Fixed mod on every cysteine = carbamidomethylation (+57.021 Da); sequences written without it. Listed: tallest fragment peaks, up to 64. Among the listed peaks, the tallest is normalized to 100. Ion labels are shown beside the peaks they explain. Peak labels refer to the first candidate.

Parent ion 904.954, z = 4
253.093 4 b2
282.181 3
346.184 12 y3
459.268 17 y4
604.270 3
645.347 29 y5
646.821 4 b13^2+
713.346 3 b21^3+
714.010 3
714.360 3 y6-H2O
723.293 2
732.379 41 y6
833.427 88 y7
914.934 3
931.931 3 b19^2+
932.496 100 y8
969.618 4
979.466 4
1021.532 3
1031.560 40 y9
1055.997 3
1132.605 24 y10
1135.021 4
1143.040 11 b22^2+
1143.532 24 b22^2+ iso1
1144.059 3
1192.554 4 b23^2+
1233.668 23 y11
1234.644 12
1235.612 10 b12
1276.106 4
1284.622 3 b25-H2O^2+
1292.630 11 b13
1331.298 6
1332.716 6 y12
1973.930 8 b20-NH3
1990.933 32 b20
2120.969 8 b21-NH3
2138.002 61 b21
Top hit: HDKPGLLSMANAGPNTNGSQFFVTTVVTSWLNGR
Confidence: fairly high
Modifications: none
Formula: C159H246N46O49S
Monoisotopic mass: 3615.7892 Da
Explained intensity: 91%
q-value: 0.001
Residues whose order the peaks leave open: H1-D2, K3-A12, P14-S19, N32-R34

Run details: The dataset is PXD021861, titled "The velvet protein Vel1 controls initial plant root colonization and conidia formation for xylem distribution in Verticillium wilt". The origin of the sample is Verticillium dahliae JR2. Sample details: strain: JR2; material: mycelium; medium: potato dextrose medium; time: 72 h growth; extract: GFP-Trap affinity pull-down. Protease used: trypsin. Mass spectrometer used: Q Exactive HF. Charge deconvolution was applied to those fragments whose charge was readable.